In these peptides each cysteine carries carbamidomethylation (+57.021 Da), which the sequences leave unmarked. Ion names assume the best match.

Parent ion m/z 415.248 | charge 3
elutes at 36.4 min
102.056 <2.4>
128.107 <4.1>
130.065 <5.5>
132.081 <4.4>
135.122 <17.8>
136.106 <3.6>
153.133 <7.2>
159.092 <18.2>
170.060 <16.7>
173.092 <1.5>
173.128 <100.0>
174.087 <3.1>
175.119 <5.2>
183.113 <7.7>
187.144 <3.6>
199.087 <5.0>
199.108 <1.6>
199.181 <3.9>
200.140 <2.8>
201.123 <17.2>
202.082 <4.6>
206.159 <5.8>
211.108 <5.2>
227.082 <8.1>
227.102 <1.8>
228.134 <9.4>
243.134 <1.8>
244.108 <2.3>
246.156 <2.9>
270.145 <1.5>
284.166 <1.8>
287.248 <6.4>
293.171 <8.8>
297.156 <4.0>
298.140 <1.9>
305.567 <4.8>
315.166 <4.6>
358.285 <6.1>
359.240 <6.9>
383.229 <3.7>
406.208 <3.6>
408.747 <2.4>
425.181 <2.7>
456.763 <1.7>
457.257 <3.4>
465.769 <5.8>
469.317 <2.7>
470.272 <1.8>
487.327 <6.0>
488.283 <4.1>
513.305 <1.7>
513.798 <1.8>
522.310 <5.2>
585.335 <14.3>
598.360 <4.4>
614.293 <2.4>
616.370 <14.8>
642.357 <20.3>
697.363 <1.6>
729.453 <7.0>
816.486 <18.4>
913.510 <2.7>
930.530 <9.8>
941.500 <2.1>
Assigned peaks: y1 +K(+6) at 153.133 | y2 +K(+6) at 287.248 | y3 +A at 358.285 | y4 +E at 487.327 | y5 +E at 616.370 | y6 +L at 729.453 | y7 +S at 816.486 | y7^2+ at 408.747 | y8 +N at 930.530 | y8^2+ at 465.769 | y9^2+ +L at 522.310 | b2 +SL at 201.123 | y1-H2O at 135.122 | y1-NH3 at 136.106 | y4-H2O at 469.317 | y5-H2O at 598.360 | y8-NH3 at 913.510 | y8-H2O^2+ at 456.763 | y8-NH3^2+ at 457.257 | y9-H2O^2+ at 513.305 | y9-NH3^2+ at 513.798 | b2-H2O at 183.113 | a2 at 173.128 | int. NS-CO at 174.087 | int. LN-CO at 200.140 | int. NS at 202.082 | int. AK(+6) at 206.159 | int. LN at 228.134 | int. LE at 243.134 | int. LNS-H2O at 297.156 | int. LNS at 315.166 | immonium E at 102.056
Leading candidate: SLLNSLEEAK(+6)K(+6)
Confidence: firm, 99%
Explained intensity: 63%; Bonds covered: 9 of 10; From protein: Clusterin (Clu, Q06890); Residues: 68-78; Species: Mus musculus; Measured neutral mass: 1242.722 Da; Residues the ladder does not order: S1-L2

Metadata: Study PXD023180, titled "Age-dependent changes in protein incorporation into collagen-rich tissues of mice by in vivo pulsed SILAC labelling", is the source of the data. The biological source of the sample is Mus musculus. Sample details: treatment: pulsed SILAC heavy lysine diet. Proteins were subjected to digestion with trypsin. Note that fragmentation was by HCD.